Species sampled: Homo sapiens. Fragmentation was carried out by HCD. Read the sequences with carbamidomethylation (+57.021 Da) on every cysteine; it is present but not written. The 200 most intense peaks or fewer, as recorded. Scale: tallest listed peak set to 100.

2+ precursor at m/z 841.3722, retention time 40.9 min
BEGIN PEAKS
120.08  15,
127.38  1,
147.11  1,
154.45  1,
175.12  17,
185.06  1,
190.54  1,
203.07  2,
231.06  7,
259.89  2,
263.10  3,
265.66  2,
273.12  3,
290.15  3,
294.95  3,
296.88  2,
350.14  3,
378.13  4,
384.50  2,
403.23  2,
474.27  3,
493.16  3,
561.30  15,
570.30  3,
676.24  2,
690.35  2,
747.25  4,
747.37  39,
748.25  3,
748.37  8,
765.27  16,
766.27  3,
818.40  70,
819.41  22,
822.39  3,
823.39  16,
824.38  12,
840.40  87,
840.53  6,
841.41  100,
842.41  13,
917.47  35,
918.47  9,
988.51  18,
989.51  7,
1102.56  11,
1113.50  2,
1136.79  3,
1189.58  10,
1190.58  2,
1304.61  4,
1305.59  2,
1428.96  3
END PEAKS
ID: DDFDSNAVAGESALDR
Est. probability: 99%
Mods: none | Calculated mass: 1680.7227 Da | Intensity explained: 56% | Bond coverage: 14 of 15 | From protein: Importin-5 (IPO5, O00410) | Protein positions: 330-345 | Organism: Homo sapiens | Order taken from the database: none
Annotation: 120.08 imm F; 175.12 y1+; 203.07 a2+; 231.06 b2+; 263.10 internal DF; 273.12 y2-NH3+; 290.15 y2+; 350.14 a3+; 378.13 b3+; 403.23 y3+; 474.27 y4+; 493.16 b4+; 561.30 y5+; 690.35 y6+; 747.25 b7-H2O+; 747.37 y7+; 748.25 b7-NH3+; 748.37 y7+ 13C; 765.27 b7+; 766.27 b7+ 13C; 818.40 y8+; 819.41 y8+ 13C; 917.47 y9+; 918.47 y9+ 13C; 988.51 y10+; 989.51 y10+ 13C; 1102.56 y11+; 1189.58 y12+; 1190.58 y12+ 13C; 1304.61 y13+